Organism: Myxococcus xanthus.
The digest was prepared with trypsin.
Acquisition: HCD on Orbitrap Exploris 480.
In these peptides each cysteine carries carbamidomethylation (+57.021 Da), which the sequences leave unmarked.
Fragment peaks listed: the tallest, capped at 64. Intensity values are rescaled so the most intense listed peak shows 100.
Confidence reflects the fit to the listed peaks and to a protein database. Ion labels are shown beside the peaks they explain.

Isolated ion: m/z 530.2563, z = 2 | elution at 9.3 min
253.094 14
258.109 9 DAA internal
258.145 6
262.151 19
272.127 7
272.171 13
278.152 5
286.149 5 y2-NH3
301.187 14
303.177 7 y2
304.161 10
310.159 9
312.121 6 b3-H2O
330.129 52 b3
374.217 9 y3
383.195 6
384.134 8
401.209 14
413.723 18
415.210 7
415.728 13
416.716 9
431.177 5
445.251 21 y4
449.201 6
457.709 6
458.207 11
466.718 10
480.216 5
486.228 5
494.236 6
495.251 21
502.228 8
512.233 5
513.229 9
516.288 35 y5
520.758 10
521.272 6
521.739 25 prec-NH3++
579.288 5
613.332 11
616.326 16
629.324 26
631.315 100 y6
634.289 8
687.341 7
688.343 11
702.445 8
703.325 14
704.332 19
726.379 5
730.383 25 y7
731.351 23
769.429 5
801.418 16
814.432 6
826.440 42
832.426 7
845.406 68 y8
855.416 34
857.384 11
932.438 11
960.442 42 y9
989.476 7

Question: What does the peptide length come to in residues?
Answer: Peptide length = 10 residues.

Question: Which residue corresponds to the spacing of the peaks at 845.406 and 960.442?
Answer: Gap 115.036: aspartate (D), residue mass 115.027.

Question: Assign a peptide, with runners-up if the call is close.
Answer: VDDVDAAAQR
Estimated confidence: 0.99
Other possibilities: none